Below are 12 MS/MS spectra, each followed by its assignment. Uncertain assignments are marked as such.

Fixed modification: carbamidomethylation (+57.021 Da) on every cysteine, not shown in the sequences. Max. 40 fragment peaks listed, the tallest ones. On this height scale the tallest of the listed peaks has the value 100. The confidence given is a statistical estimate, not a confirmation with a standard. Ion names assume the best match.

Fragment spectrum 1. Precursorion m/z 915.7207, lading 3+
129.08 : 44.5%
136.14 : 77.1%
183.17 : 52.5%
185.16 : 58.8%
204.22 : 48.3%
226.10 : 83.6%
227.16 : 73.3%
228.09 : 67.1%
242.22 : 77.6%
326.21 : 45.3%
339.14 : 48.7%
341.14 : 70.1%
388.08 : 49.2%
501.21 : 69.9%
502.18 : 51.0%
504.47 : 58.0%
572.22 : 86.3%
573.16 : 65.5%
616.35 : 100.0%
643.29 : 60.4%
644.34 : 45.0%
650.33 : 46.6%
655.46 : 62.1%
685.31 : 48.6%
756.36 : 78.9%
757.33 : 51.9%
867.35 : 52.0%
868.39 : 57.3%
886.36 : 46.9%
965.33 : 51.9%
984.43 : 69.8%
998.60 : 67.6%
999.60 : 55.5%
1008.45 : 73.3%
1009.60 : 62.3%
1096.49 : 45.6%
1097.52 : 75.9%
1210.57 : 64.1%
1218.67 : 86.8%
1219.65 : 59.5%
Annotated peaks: no ion series assigned
Sequence: unknown

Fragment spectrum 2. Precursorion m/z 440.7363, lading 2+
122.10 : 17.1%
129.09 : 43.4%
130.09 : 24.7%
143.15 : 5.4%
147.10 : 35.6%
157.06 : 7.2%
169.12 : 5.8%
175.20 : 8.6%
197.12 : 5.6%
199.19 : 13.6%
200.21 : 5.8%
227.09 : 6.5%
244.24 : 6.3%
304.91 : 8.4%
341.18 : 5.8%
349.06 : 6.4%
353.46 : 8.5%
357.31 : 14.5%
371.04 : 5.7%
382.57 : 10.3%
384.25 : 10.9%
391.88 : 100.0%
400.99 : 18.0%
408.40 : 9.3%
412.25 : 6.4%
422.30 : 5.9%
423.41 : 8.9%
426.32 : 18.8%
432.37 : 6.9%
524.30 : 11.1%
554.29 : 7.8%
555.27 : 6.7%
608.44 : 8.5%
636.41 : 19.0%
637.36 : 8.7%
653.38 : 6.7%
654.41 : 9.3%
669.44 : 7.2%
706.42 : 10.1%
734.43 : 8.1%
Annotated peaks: 147.10 = y1 +K | 244.24 = y2 +P | 357.31 = y3 +I | 524.30 = b4 | 637.36 = b5 +I | 734.43 = b6 +P | 426.32 = b4-H3PO4 | 636.41 = b6-H3PO4 | 129.09 = a1 | 706.42 = y6-H2O or a6 | 391.88 = p-H3PO4(2+)
Sequence: RS(+79.97)SLIPK - 65%; alternatively RSS(+79.97)LIPK - 10%; alternatively LSRS(+79.97)PLK - 5%

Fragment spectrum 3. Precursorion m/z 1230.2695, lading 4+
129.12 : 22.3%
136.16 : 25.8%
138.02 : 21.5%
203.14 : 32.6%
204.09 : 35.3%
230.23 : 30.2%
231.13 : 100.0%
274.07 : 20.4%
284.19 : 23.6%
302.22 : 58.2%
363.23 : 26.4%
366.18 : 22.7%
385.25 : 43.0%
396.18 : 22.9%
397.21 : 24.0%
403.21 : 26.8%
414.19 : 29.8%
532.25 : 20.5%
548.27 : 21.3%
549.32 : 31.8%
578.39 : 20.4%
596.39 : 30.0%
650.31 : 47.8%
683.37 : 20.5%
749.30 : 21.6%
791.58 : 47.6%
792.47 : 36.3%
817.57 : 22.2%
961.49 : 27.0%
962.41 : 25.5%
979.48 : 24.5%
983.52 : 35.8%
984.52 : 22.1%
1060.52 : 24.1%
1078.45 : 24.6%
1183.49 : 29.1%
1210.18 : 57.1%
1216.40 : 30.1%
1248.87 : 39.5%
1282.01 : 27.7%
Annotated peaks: no ion series assigned
Sequence: unidentified

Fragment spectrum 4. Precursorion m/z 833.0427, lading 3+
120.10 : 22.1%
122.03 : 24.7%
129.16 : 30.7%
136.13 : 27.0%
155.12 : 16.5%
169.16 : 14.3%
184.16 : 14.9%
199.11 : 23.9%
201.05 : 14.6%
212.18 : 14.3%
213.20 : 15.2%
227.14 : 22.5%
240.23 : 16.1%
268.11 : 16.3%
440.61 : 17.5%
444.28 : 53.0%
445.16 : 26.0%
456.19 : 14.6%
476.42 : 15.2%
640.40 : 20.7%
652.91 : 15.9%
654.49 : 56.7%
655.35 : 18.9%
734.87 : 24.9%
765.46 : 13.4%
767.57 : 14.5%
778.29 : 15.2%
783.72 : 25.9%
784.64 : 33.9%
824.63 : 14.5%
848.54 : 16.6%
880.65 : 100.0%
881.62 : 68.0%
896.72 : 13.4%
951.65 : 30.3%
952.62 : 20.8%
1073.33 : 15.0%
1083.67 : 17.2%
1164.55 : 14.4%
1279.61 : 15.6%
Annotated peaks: no ion series assigned
Sequence: unassigned

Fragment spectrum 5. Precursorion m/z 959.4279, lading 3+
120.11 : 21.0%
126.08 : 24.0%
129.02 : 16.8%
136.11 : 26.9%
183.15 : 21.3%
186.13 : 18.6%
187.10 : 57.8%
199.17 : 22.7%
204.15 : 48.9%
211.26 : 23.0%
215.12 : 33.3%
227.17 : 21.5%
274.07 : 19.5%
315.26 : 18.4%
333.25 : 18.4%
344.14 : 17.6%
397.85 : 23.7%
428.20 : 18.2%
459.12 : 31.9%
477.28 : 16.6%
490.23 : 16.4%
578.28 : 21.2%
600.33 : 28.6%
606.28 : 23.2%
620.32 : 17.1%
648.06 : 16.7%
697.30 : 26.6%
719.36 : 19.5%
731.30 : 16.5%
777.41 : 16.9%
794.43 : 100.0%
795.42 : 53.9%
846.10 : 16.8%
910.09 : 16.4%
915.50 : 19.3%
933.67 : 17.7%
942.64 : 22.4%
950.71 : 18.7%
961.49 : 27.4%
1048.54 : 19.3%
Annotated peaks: no ion series assigned
Sequence: no confident match

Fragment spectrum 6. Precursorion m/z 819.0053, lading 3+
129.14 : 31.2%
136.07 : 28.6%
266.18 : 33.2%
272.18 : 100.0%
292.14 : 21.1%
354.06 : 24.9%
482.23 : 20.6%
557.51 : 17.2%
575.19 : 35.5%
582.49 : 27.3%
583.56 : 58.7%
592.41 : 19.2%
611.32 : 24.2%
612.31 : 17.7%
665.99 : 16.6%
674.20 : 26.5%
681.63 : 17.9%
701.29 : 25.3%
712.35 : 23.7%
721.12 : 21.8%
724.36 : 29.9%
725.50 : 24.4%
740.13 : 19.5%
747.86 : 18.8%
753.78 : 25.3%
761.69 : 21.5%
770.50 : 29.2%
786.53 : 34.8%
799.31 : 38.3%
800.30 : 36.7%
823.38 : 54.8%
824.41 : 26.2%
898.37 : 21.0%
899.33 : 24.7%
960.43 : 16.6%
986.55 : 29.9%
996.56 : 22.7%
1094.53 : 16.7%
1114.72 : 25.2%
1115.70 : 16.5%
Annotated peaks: no ion series assigned
Sequence: none found

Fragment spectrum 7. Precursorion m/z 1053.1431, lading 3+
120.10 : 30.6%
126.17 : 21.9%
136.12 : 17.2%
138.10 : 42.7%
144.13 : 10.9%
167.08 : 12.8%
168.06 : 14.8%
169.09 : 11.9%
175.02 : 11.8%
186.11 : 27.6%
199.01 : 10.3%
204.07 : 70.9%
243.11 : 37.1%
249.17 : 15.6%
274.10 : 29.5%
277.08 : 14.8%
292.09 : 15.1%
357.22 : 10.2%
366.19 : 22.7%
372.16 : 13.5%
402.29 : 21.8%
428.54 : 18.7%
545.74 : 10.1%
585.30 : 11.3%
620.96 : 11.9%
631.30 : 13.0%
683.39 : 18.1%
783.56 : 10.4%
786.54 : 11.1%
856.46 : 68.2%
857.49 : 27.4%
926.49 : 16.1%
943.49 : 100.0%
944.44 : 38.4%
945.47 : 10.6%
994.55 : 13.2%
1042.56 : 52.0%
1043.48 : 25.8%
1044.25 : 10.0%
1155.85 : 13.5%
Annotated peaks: no ion series assigned
Sequence: unidentified

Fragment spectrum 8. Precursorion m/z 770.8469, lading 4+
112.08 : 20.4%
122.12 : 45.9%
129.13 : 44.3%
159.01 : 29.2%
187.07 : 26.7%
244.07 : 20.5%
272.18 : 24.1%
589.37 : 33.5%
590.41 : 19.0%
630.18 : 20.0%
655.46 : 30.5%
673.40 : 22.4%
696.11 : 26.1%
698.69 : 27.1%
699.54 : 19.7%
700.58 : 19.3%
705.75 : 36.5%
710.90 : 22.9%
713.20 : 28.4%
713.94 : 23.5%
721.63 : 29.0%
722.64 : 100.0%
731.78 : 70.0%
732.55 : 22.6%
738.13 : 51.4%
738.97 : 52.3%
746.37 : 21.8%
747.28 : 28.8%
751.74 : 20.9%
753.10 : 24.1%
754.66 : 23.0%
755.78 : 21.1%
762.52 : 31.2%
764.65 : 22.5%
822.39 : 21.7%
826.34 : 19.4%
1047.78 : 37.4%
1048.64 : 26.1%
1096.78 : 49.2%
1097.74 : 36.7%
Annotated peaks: no ion series assigned
Sequence: unassigned

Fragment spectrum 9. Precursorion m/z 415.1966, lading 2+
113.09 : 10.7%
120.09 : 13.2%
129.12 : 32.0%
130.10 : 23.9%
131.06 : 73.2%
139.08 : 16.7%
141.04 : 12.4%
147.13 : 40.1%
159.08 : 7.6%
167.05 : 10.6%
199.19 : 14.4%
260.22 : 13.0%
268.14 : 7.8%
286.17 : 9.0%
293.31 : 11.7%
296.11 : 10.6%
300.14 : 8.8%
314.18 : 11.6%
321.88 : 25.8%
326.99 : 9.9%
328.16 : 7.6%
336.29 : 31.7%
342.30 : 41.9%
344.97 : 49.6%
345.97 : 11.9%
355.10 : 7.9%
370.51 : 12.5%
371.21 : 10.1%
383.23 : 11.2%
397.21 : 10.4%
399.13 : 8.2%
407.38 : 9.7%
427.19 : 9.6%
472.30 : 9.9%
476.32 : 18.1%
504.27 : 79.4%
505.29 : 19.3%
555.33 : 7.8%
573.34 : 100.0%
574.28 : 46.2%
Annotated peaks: 147.13 = y1 +K | 260.22 = y2 +L | 407.38 = y3 +F | 504.27 = y4 +P | 336.29 = y5(2+) +S(+79.97) | 159.08 = b2 +SA | 129.12 = y1-H2O | 573.34 = y5-H3PO4 | 141.04 = b2-H2O | 472.30 = b5-H3PO4 | 131.06 = a2 | 120.09 = F immonium | 505.29 = y4 M+1 | 574.28 = y5-H3PO4 M+1
Sequence: SAS(+79.97)PFLK - 95%; alternatively S(+79.97)ASPFLK - 5%
Theoretical neutral mass: 828.3783 Da | Matched intensity: 56% | Order not fixed by the main ion series: S1-A2

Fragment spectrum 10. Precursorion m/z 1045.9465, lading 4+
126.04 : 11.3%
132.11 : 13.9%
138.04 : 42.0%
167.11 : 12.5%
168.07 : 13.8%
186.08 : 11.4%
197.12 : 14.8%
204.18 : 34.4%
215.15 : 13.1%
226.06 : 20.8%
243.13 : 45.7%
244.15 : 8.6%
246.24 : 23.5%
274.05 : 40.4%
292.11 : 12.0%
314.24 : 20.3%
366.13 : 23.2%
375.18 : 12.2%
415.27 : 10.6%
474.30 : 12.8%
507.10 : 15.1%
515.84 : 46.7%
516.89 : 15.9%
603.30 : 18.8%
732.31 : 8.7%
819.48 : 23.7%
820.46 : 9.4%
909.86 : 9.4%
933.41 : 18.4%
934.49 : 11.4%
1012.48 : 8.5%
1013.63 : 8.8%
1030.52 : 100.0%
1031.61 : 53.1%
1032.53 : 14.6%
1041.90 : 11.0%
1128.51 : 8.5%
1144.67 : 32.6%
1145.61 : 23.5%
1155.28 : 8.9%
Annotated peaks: no ion series assigned
Sequence: no peptide assigned

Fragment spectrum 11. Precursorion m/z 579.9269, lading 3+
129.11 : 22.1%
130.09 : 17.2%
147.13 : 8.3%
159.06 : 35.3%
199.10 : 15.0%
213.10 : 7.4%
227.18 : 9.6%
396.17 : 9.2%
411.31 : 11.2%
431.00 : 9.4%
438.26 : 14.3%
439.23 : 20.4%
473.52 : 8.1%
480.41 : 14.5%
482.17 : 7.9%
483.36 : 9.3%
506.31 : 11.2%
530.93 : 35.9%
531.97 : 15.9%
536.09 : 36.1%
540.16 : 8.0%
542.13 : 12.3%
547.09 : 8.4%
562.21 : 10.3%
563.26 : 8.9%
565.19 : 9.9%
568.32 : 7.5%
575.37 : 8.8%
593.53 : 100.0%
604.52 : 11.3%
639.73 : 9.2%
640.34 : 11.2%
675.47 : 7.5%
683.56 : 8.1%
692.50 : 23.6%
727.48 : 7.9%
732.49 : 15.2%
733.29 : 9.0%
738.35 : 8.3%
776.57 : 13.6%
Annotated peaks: 147.13 = y1 +K | 438.26 = y4 +PGH | 692.50 = y6 +SS(+79.97) | 540.16 = y9(2+) +LHH | 604.52 = y11(2+) +GA | 639.73 = y12(2+) +A | 776.57 = y14(2+) +SW | 129.11 = y1-H2O | 727.48 = y14-H3PO4(2+) | 159.06 = W immonium
Sequence: WSWAGALHHSS(+79.97)PGHK - 75%; alternatively WSWAGALHHS(+79.97)SPGHK - 20%

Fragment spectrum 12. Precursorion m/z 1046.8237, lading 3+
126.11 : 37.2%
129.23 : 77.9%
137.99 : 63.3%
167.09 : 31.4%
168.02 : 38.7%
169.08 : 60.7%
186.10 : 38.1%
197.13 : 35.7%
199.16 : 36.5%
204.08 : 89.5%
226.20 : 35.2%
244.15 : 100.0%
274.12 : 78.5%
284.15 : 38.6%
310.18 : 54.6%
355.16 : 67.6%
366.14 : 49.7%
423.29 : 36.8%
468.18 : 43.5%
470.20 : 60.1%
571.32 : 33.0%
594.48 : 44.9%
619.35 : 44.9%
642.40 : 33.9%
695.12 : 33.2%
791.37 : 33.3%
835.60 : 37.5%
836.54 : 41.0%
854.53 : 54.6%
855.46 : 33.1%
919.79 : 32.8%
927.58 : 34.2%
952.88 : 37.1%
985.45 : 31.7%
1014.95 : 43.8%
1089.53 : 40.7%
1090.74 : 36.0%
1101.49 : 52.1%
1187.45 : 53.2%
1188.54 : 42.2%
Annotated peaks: no ion series assigned
Sequence: none found

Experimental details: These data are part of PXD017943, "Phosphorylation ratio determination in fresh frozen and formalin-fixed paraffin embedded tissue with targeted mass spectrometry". Taxonomy: Homo sapiens. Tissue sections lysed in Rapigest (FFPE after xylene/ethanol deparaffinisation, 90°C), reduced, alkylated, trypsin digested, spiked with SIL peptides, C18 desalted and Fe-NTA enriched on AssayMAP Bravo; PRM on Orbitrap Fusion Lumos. Spectra were acquired on Orbitrap Fusion Lumos. MS2 resolution: low (0.5 m/z tolerance).